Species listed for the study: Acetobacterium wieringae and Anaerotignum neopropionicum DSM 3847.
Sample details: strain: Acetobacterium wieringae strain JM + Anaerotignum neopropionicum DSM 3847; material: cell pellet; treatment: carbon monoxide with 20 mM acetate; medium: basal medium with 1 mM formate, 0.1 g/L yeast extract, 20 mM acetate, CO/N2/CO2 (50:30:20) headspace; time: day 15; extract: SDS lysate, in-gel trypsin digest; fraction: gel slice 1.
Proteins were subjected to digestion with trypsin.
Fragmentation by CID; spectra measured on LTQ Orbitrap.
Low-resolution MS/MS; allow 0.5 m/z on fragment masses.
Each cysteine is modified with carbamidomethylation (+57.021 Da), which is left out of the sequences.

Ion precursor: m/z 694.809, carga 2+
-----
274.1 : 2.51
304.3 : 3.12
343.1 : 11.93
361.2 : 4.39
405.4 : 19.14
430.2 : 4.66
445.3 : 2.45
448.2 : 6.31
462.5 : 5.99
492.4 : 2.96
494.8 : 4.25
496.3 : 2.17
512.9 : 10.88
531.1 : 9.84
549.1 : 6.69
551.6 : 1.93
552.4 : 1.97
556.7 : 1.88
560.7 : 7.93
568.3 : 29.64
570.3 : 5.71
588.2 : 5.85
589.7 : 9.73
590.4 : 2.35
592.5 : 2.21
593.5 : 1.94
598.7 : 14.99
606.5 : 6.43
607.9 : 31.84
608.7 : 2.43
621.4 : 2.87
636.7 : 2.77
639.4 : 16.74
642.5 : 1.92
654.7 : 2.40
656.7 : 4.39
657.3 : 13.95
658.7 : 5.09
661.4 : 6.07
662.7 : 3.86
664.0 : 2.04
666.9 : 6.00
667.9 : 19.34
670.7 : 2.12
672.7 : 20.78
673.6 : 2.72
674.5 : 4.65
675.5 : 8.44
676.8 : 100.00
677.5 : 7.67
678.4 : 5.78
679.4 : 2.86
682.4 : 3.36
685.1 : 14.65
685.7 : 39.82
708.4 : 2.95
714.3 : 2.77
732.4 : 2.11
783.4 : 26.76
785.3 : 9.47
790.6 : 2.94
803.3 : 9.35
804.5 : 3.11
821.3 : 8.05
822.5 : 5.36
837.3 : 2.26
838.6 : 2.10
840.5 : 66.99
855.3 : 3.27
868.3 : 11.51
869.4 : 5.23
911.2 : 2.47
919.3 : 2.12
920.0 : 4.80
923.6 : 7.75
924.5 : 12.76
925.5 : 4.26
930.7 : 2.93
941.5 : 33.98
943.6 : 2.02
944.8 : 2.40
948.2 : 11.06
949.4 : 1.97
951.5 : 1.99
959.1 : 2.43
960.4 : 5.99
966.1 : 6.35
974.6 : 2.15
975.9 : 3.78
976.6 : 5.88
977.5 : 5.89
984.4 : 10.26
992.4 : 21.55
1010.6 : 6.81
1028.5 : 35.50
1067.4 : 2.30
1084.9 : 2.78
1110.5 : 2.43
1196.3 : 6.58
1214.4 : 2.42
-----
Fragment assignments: 304.3 = y2; 343.1 = b3-H2O; 361.2 = b3; 405.4 = y3; 430.2 = b4-H2O; 448.2 = b4; 568.3 = y4; 607.9 = y11^2; 621.4 = y5-H2O; 639.4 = y5; 685.7 = p-H2O^2; 732.4 = b8-H2O; 783.4 = y7; 821.3 = b9; 840.5 = y8; 924.5 = y9-NH3; 925.5 = y9-NH3 13C; 941.5 = y9; 984.4 = b10; 1010.6 = y10-H2O; 1028.5 = y10; 1067.4 = b11-H2O
Leading candidate: SSWSTGSGAYTER (confidence 99%)
PTMs: none
Molecular formula: C58H85N17O23
Calculated mass: 1387.6004 Da
Share of listed intensity explained: 42%
Backbone bonds with an ion: 9 of 12
Source protein: Endo-1,4-beta-xylanase A (xynA1_6, A0A136WIQ2)
Residues: 581-593
Taxon: Anaerotignum neopropionicum
Observed mass: 1387.603 Da
Residues the ladder does not order: S7-G8, E12-R13